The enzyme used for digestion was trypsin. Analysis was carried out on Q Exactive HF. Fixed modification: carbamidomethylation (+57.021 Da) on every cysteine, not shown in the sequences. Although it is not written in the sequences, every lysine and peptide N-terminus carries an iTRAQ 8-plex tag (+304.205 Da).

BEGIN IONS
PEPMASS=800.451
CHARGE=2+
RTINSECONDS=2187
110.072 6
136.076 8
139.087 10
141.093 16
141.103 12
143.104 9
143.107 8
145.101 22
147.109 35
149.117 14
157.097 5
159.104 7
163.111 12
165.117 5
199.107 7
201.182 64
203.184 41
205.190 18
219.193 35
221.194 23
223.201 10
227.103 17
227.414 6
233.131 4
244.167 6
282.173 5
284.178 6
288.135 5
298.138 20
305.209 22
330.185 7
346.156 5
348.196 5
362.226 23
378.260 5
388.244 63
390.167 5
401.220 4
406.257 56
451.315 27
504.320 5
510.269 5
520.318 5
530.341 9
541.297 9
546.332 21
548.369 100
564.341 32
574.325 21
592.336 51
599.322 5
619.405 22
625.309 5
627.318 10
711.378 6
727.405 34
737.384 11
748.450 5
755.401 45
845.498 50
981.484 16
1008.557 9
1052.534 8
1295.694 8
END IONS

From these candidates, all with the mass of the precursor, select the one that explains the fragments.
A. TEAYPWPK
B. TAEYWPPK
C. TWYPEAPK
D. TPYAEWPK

Answer: C (TWYPEAPK).

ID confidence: 0.99
Peak labels:
451.315,y1
548.369,y2
619.405,y3
748.450,y4
845.498,y5
1008.557,y6
406.257,b1
592.336,b2
755.401,b3
981.484,b5
1052.534,b6
574.325,b2-H2O
737.384,b3-H2O
378.260,a1
564.341,a2
727.405,a3
199.107,internal-PE-CO
227.103,internal-PE
298.138,internal-PEA
390.167,internal-YPE
136.076,imm Y
305.209,cleaved tag